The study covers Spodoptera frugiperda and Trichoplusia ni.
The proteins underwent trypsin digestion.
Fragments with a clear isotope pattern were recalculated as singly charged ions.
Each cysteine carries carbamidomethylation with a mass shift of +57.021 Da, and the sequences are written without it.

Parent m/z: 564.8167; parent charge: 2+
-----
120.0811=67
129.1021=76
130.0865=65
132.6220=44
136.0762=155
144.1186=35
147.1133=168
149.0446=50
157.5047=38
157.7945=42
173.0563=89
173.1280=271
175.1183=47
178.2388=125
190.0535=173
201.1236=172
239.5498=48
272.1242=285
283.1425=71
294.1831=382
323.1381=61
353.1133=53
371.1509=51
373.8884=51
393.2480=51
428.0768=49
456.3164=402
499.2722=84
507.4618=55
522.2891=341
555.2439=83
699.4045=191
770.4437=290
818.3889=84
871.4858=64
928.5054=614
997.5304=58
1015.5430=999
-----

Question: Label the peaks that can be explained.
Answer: y1 = 147.11, y4 = 456.32, y6 = 699.40, y7 = 770.44, y8 = 871.49, y9 = 928.51, y10 = 1015.54, b2 = 201.12, y1-H2O = 129.10, y1-NH3 = 130.09, y10-H2O = 997.53, y10-H2O++ = 499.27, a2 = 173.13

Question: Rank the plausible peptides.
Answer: ISGTAQDPVLK (near certain)

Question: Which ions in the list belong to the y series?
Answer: y1, y4, y6, y7, y8, y9 and y10.

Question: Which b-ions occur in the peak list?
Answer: b2.

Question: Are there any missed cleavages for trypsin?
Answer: The peptide contains none.